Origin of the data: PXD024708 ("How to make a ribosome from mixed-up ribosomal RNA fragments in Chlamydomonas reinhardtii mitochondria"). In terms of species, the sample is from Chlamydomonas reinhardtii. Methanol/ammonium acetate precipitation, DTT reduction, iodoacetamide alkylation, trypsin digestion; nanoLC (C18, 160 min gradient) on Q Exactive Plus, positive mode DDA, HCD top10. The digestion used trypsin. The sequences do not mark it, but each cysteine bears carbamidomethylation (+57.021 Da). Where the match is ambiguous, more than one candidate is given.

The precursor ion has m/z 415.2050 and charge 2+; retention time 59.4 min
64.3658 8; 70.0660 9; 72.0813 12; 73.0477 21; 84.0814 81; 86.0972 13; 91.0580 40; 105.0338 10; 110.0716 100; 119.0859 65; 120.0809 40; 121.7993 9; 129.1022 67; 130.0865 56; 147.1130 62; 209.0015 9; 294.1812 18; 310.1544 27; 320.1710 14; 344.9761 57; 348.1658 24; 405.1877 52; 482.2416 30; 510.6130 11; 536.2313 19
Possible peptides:
- (-17.03)-QVHGMFK [confident, 99%]
Molecular formula: C38H56N10O9S | Monoisotopic mass: 828.3952 Da | Measured neutral mass: 828.395 Da | Stretches of unproven order: Q1-V2
Peak assignments:
  72.0813 imm V
  84.0814 imm K-NH3
  110.0716 imm H
  120.0809 imm F
  129.1022 y1-H2O
  130.0865 y1-NH3
  147.1130 y1
  294.1812 y2
  310.1544 y5++
  320.1710 a3
  348.1658 b3
  405.1877 b4
  482.2416 y4
  536.2313 b5